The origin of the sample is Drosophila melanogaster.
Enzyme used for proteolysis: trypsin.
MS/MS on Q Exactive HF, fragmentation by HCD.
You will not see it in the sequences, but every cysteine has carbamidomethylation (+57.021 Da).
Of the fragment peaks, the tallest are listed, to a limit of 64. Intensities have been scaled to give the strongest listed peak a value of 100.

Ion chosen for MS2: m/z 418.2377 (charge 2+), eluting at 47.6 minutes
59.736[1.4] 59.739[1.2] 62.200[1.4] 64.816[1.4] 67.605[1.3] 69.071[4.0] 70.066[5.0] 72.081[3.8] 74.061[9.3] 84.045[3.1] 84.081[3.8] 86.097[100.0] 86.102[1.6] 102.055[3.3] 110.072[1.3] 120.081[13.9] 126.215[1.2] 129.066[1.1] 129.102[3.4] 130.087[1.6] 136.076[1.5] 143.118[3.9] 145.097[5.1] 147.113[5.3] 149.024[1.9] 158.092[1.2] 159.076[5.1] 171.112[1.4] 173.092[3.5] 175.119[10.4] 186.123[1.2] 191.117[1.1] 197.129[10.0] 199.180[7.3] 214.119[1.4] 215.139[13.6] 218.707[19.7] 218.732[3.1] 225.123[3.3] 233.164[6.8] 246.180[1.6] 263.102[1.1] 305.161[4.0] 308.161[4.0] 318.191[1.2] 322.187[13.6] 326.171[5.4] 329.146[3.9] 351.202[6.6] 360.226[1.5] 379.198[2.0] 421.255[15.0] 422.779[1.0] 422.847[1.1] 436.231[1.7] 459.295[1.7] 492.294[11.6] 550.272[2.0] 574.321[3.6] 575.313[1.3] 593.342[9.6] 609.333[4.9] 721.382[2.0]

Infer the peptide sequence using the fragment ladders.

Neutral precursor mass: 834.461 Da, from m/z 418.2377 at charge 2+.

y ions: C-terminus first, starting mass water plus a proton (19.018):
y1 175.119: +156.101 = R
y2 322.187: +147.068 = F
y3 421.255: +99.068 = V
y4 492.294: +71.039 = A
y5 593.342: +101.048 = T
The whole peptide (MH+) lies 242.13 above the last y ion, matching a gap, perhaps E + L/I, or K + N

Together the steps give [gap 242.13]TAVFR, with each open stretch written as its mass.

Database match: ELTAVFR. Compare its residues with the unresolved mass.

The gap of 242.13 is EL, calculated 242.127.
Whole peptide: calculated 834.460 Da, measured 834.461.

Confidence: near certain
Matched peaks:
Imm-V	72.081
Imm-T	74.061
Imm-E-H2O	84.045
Imm-L/I	86.097
a1	102.055
Imm-F	120.081
internal-AV-CO	143.118
internal-TA-CO	145.097
y1-NH3	158.092
internal-AV	171.112
internal-TA	173.092
y1	175.119
a2	215.139
b2-H2O	225.123
y2-NH3	305.161
y2	322.187
b3-H2O	326.171
y3	421.255
y4	492.294
y5	593.342